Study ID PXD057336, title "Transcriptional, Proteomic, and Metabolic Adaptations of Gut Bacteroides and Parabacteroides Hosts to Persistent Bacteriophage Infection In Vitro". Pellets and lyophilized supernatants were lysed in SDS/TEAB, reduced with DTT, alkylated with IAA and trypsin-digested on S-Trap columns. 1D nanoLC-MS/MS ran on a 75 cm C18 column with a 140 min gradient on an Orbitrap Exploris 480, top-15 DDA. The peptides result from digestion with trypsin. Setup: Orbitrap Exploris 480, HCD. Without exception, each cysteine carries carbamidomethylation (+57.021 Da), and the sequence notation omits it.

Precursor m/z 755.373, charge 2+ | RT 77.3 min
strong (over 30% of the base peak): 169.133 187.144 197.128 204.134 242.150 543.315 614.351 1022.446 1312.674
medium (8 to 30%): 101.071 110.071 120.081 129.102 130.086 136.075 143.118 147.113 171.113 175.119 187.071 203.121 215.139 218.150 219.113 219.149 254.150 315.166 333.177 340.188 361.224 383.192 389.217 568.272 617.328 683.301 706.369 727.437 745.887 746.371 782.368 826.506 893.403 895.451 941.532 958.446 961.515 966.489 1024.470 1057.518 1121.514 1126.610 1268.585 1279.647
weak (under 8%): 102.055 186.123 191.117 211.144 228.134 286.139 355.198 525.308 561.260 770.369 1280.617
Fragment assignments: 147.113 (y1 +K); 218.150 (y2 +A); 746.371 (y8); 1022.446 (y10 +EM[Oxidation]); 1121.514 (y11 +V); 561.260 (y11^2); 1268.585 (y12 +F); 171.113 (b2 +GI); 242.150 (b3 +A); 389.217 (b4 +F); 617.328 (b6 +VE); 893.403 (b8 +M[Oxidation]E); 129.102 (y1-H2O); 130.086 (y1-NH3); 958.446 (y10-CH4SO); 1057.518 (y11-CH4SO); 143.118 (a2); 361.224 (a4); 102.055 (Imm-E); 120.081 (Imm-F)
Best hit: GIAFVEM[Oxidation]EDAAAAAK
Probability: 90%
Modifications: oxidation on M7; Formula: C65H104N16O23S; Calculated monoisotopic mass: 1508.7181 Da; Share of listed intensity explained: 29%; Bond coverage: 9 of 14; Measured neutral mass: 1508.731 Da